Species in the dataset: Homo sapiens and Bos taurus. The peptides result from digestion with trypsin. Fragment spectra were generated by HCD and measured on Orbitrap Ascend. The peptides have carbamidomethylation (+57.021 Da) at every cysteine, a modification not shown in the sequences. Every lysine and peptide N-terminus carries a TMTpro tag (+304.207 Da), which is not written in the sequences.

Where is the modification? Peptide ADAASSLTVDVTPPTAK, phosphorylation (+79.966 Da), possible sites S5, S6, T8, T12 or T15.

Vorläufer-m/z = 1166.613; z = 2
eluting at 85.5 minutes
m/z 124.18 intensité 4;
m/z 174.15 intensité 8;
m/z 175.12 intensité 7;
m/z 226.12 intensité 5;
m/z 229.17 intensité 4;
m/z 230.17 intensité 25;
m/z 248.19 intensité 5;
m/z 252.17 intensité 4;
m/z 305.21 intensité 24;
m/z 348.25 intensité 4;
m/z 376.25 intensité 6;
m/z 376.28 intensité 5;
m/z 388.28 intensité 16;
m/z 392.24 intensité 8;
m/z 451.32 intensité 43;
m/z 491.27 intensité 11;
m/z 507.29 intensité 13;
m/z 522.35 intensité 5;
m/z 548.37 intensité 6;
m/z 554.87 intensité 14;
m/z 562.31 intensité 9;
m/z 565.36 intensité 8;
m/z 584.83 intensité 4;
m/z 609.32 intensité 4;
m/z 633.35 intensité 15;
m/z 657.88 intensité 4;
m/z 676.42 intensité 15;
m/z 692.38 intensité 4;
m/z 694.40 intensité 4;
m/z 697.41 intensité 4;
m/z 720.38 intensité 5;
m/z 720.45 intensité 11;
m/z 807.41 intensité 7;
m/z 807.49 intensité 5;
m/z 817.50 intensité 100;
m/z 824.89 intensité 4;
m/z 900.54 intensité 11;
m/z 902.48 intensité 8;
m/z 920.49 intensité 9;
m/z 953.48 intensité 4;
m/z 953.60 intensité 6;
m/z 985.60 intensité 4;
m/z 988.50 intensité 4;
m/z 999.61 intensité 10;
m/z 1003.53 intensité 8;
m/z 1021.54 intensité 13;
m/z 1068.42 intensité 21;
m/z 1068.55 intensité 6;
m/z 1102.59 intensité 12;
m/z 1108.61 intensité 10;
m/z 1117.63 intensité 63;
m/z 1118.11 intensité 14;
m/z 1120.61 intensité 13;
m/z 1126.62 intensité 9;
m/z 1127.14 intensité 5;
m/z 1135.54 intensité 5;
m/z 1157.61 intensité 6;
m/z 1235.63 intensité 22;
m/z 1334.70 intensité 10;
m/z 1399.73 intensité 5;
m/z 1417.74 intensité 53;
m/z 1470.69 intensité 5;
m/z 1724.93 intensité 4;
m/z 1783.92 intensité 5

The site of modification is T12; the peptide is ADAASSLTVDVT[+79.9663]PPTAK. Ion evidence (y4 at 720.45 and y5 at 817.50) fits T12, not T15. b8 at 1021.54, b9 at 1120.61 and b10 at 1235.63 will fit T12 but will not fit T8. Checked against b8 at 1021.54, b9 at 1120.61 and b10 at 1235.63: T12 fits, no fit for S6.

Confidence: confident
Assigned peaks:
- y1 +K, 451.32
- y2 +A, 522.35
- y4 +PT, 720.45
- y5 +P, 817.50
- b1 +A, 376.25
- b2 +D, 491.27
- b3 +A, 562.31
- b4 +A, 633.35
- b5 +S, 720.38
- b6 +S, 807.41
- b7 +L, 920.49
- b8 +T, 1021.54
- b9 +V, 1120.61
- b10 +D, 1235.63
- b11 +V, 1334.70
- y6-H3PO4, 900.54
- y7-H3PO4, 999.61
- y10-H3PO4++, 657.88
- b7-H2O, 902.48
- b8-H2O, 1003.53
- b9-H2O, 1102.59
- b12-H3PO4, 1417.74
- b16-H3PO4, 1783.92
- a1, 348.25
- a5, 692.38
- prec-H3PO4++, 1117.63
- prec-H2O++, 1157.61
- intact tag, 305.21